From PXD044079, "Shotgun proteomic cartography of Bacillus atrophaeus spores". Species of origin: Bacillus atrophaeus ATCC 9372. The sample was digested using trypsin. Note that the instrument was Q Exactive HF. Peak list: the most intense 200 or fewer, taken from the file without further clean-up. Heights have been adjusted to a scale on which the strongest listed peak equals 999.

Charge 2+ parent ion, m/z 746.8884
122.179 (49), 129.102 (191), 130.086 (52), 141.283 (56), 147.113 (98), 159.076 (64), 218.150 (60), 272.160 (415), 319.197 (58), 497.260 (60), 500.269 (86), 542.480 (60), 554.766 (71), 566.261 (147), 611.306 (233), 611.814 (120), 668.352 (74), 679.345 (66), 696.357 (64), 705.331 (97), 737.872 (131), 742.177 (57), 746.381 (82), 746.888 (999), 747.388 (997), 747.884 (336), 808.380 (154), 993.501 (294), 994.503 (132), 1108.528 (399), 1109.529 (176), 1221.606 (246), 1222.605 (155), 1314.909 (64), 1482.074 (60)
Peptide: TGILDGKEISC(cam)TAK
Match confidence: 99%
Next best: none close
Mods: carbamidomethylation on C11
Formula: C62H109N17O23S
Intensity explained: 90%
Bonds covered: 11 of 13
Protein: tRNA-specific 2-thiouridylase MnmA (mnmA, A0ABM5LZ82)
Neutral mass: 1491.762 Da
Residues the ladder does not order: G6-K7, S10-C11
Ions assigned:
147.113	y1+
218.150	y2+
319.197	y3+
566.261	y5+
679.345	y6+
808.380	y7+
993.501	y9+
497.260	y9++
1108.528	y10+
554.766	y10++
1221.606	y11+
611.306	y11++
696.357	y13++
159.076	b2+
272.160	b3+
500.269	b5+
129.102	y1-H2O+
130.086	y1-NH3+
668.352	b7-NH3+
737.872	precursor-H2O++
746.888	precursor++
747.388	precursor++ isotope
747.884	precursor++ 2nd isotope
994.503	y9+ isotope
1109.529	y10+ isotope
1222.605	y11+ isotope